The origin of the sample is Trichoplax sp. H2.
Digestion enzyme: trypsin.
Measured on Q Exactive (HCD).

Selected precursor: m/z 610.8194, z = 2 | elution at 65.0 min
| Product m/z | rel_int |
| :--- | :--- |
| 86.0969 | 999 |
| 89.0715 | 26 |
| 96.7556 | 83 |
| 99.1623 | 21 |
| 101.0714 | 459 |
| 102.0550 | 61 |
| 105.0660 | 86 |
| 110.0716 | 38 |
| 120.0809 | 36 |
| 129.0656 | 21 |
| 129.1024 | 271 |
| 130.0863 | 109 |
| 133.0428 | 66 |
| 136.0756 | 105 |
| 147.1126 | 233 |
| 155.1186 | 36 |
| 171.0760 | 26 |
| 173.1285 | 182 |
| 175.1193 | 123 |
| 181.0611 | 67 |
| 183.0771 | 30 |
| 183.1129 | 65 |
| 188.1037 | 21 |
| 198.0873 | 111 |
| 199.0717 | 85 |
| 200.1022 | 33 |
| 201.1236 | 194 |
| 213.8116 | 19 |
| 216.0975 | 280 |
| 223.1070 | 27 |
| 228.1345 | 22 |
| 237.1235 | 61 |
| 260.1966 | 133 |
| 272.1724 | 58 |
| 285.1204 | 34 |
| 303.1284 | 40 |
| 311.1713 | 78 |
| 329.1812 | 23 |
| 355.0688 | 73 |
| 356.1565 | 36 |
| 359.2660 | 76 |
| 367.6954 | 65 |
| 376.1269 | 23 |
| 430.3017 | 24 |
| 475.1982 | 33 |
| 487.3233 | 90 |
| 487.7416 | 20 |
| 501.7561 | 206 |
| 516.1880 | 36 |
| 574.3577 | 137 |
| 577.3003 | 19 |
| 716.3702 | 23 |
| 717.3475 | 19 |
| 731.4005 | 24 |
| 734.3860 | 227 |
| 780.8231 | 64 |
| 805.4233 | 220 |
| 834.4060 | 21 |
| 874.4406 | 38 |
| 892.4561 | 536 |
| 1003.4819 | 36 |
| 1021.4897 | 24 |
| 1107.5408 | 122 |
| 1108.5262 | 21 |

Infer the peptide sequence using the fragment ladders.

Precursor: m/z 610.8194; charge: 2+; neutral mass: 1219.624 Da.

From the C-terminus, the y series, with water plus one proton (19.018) as its origin:
y1 147.1126: +128.0948 = K
y2 260.1966: +113.0840 = L/I
y3 359.2660: +99.0694 = V
y4 430.3017: +71.0357 = A
y5 487.3233: +57.0216 = G
y6 574.3577: +87.0344 = S
y7 734.3860: +160.0283 = C(+57.02)
y8 805.4233: +71.0373 = A
y9 892.4561: +87.0328 = S
y11 1107.5408: +215.0847 = a mass that would fit N + T, or Q + S
Step from the last y ion to MH+: 113.09 = L/I

b ions in order from the N-terminus, measured from a proton (1.007):
b2 201.1236: +200.1163 = a mass that would fit L/I + S, or T + V
b3 329.1812: +128.0576 = Q

The complement of y 1107.5408 lies 87.03 from b 201.1236: S

The matched sequence, ISQSAC[Carbamidomethyl]SGAVIK, has a theoretical mass of 1219.623 Da. The ladders do not distinguish L from I.

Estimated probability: 0.99
Peak identities: 86.0969 (Imm-L/I) | 101.0714 (Imm-Q) | 129.0656 (int. GA) | 129.1024 (y1-H2O) | 130.0863 (y1-NH3) | 133.0428 (Imm-C(cam)) | 147.1126 (y1) | 173.1285 (a2) | 183.1129 (b2-H2O) | 188.1037 (int. SQ-CO) | 198.0873 (int. SQ-H2O) | 201.1236 (b2) | 216.0975 (int. SQ) | 228.1345 (int. GAV) | 260.1966 (y2) | 285.1204 (int. SQS-H2O) | 303.1284 (int. SQS) | 311.1713 (b3-H2O) | 329.1812 (b3) | 359.2660 (y3) | 367.6954 (y7^2) | 376.1269 (int. AC[Carbamidomethyl]SG) | 430.3017 (y4) | 487.3233 (y5) | 501.7561 (y10-H2O^2) | 574.3577 (y6) | 716.3702 (y7-H2O) | 734.3860 (y7) | 805.4233 (y8) | 874.4406 (y9-H2O) | 892.4561 (y9) | 1003.4819 (y10-NH3) | 1107.5408 (y11)